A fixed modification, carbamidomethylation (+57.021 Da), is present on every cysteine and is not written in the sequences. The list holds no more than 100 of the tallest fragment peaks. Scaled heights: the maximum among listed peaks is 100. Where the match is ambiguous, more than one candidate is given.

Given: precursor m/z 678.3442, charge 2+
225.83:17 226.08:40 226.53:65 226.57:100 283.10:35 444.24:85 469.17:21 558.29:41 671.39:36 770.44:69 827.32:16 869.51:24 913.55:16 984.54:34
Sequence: ENGADVVINPAEK [good, 90%]
Precursor mass error: +0.7 ppm
Share of listed intensity explained: 58%
Backbone bonds with an ion: 5 of 12
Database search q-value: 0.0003
Protein match: L-threonine 3-dehydrogenase (SAMN02745226_01148, A0A1M7SQS2)
Precursor neutral mass: 1354.674 Da
Fragment annotation:
m/z 226.08: b(2)-H2O
m/z 283.10: b(3)-H2O
m/z 444.24: y(4)
m/z 469.17: b(5)-H2O
m/z 558.29: y(5)
m/z 770.44: y(7)
m/z 869.51: y(8)
m/z 984.54: y(9)

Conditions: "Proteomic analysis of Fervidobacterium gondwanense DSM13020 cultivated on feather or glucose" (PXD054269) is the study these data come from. Material from Fervidobacterium gondwanense DSM 13020 was analysed. Sample details: strain: DSM 13020; genome: CP126501. Digestion protease: trypsin. The experiment used Orbitrap Exploris 480 as its mass spectrometer.